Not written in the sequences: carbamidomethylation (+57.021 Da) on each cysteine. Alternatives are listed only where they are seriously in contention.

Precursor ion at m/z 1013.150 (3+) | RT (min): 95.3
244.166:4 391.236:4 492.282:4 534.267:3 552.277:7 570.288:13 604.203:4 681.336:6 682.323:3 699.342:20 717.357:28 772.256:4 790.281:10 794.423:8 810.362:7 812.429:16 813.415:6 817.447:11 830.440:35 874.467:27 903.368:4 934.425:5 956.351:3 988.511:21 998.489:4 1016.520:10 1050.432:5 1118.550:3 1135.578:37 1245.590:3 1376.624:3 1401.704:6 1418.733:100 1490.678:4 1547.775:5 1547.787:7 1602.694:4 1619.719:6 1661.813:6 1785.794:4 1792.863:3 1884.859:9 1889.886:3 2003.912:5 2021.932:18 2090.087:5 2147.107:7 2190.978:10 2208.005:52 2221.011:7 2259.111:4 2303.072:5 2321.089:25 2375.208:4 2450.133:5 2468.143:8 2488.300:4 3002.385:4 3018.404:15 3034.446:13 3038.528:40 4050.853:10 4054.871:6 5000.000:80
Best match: GSTPNLFIWNDMNEPSVFNGPEVTFPK
Confidence: very strong, 99%
Modifications: none; Elemental formula: C139H201N33O42S; Monoisotopic mass: 3036.4328 Da; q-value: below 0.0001; Observed mass: 3036.428 Da
Marked peaks:
y2+	244.166
y3+	391.236
y4+	492.282
y7+	817.447
y8+	874.467
y9+	988.511
y10+	1135.578
y13+	1418.733
y14+	1547.775
y15+	1661.813
y16+	1792.863
y18+	2021.932
y19+	2208.005
y20+	2321.089
y21+	2468.143
b6+	570.288
b7+	717.357
b8+	830.440
b9+	1016.520
b11+	1245.590
b12+	1376.624
b13+	1490.678
b14+	1619.719
b20+	2221.011
y10-NH3+	1118.550
y13-NH3+	1401.704
y17-H2O+	1889.886
y18-H2O+	2003.912
y19-NH3+	2190.978
y20-H2O+	2303.072
y21-H2O+	2450.133
b6-H2O+	552.277
b7-H2O+	699.342
b8-H2O+	812.429
b8-NH3+	813.415
b14-NH3+	1602.694
b16-H2O+	1785.794
b17-H2O+	1884.859
Probably mixed in: VSYSILVEGPTETLENDIVLYMKPAQK (3+), giving y18+ 2090.087, y19+ 2147.107, y21+ 2375.208, y22+ 2488.300

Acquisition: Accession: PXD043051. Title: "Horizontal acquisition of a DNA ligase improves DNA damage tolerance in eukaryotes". The sample comes from Adineta vaga. The sample: material: whole animal soluble protein extract. Protein cleavage by trypsin. Which instrument? timsTOF Pro.